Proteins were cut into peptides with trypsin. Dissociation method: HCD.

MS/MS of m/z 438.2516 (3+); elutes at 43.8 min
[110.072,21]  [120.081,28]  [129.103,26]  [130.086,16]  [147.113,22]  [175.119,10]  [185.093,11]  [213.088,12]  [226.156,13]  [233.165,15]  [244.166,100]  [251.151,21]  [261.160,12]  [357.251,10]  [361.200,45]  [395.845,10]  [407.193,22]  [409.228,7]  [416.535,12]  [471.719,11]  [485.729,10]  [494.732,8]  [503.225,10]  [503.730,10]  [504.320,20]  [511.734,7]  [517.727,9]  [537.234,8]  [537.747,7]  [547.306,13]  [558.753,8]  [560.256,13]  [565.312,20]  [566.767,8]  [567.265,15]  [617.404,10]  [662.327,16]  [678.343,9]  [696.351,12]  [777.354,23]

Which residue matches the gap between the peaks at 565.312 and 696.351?
The peaks are 131.039 apart, matching methionine (M) with residue mass 131.040.

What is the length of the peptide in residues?
Its length is 12 residues.

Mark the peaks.
H immonium 110.072
F immonium 120.081
y(1)-18 129.103
y(1)-17 130.086
y(1) 147.113
y(2)-18 226.156
internal-IF-28 233.165
y(2) 244.166
b(2) 251.151
internal-IF 261.160
y(3) 357.251
y(4) 504.320
b(6)-18 547.306
b(6) 565.312
y(5) 617.404
b(7)-18 678.343
b(7) 696.351

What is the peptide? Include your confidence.
LHTGVGMIFLPK [very high]

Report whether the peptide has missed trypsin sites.
Zero.